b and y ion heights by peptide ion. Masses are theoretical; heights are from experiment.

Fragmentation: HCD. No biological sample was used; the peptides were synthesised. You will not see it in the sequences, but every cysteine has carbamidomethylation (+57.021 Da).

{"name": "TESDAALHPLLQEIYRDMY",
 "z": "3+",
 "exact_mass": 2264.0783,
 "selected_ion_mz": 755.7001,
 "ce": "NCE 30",
 "mz": [182.081, 231.098, 313.122, 318.130, 430.702, 433.157, 504.194, 518.259, 574.801, 575.231, 584.250, 688.315, 720.863, 747.313, 789.393, 825.374, 845.935, 860.397, 881.453, 916.972, 922.427, 974.485, 976.989, 989.440, 1018.001, 1035.510, 1042.510, 1082.523, 1117.498, 1148.595, 1230.582, 1276.653, 1343.666, 1405.696, 1440.719, 1577.778, 1690.862],
 "intensity": [708, 10000, 123, 740, 65, 340, 180, 67, 90, 210, 834, 168, 1015, 2510, 2220, 486, 331, 1782, 764, 1682, 63, 1010, 255, 2064, 6953, 216, 86, 497, 1628, 239, 1462, 90, 635, 117, 9131, 1037, 212],
 "ion": ["y1", "b2", "y2", "b3", "y6++", "b4", "b5", "b10++", "b11++", "b6", "y4", "b7", "y11++", "y5", "y12++", "b8", "y13++", "y6", "y14++", "y15++", "b9", "y16++", "b17++", "y7", "y17++", "b10", "b18++", "y18++", "y8", "b11", "y9", "b12", "y10", "b13", "y11", "y12", "y13"]}

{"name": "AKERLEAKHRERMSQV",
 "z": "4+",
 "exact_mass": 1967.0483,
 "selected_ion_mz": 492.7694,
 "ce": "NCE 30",
 "mz": [118.086, 200.139, 364.208, 407.239, 414.556, 450.253, 521.764, 547.298, 574.978, 585.812, 590.313, 617.664, 621.330, 633.011, 685.852, 727.410, 742.394],
 "intensity": [372, 415, 190, 89, 310, 141, 295, 557, 232, 134, 10000, 935, 529, 4148, 206, 280, 136],
 "ion": ["y1", "b2", "b6++", "b10+++", "y10+++", "b11+++", "y8++", "y13+++", "b14+++", "y9++", "y14+++", "b15+++", "y10++", "y15+++", "y11++", "b6", "y12++"]}

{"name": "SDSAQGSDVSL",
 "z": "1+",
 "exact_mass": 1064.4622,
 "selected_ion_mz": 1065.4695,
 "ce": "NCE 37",
 "mz": [132.102, 203.066, 219.134, 290.098, 361.135, 489.194, 546.215, 633.247, 748.274],
 "intensity": [262, 9399, 1759, 10000, 3845, 1687, 1956, 317, 527],
 "ion": ["y1", "b2", "y2", "b3", "b4", "b5", "b6", "b7", "b8"]}